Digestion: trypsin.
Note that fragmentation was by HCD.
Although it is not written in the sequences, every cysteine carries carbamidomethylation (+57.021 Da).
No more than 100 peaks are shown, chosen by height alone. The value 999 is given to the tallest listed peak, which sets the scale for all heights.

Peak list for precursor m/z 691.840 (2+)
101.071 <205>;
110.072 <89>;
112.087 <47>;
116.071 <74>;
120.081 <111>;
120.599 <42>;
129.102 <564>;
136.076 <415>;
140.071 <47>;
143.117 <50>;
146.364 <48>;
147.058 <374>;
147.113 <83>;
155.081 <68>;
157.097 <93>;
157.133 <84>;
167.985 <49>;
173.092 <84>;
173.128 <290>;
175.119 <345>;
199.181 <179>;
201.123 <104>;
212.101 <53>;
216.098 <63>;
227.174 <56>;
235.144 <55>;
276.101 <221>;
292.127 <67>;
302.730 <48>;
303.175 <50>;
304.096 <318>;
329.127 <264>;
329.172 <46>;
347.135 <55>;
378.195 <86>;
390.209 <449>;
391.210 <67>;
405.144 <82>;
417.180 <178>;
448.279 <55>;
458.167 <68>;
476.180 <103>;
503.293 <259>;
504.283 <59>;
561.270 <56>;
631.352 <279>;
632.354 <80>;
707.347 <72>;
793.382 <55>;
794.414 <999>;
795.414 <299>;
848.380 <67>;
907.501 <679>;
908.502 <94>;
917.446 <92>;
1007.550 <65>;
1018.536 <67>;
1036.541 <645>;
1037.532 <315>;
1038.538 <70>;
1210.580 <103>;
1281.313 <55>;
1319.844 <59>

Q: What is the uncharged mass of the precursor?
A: 1381.665 Da, where the mass equals 2 times (m/z − 1.00728).

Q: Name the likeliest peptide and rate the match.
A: (carb)-ATMELYQISQR (high)

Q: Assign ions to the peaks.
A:
  794.414 y6
  907.501 y7
  1036.541 y8
  390.209 y3
  136.076 immonium Y
  175.119 y1
  795.414 y6 isotope
  173.128 int. IS-CO
  631.352 y5
  329.127 b3-H2O
  503.293 y4
  101.071 immonium Q
  201.123 int. IS
  476.180 b4
  908.502 y7 isotope
  632.354 y5 isotope
  458.167 b4-H2O
  1018.536 y8-H2O
  292.127 int. YQ
  391.210 y3 isotope
  216.098 b2
  347.135 b3
  303.175 y2
  112.087 immonium R-NH3

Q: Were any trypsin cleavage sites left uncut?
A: Zero missed sites.

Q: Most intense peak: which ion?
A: m/z 794.414 corresponds to y6, i.e. the last 6 residues (YQISQR), charge 1+.

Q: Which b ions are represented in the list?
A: b2, b3 and b4.

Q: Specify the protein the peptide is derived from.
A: Interferon-stimulated gene 20 kDa protein (ISG20, Q96AZ6), residues 157 to 167.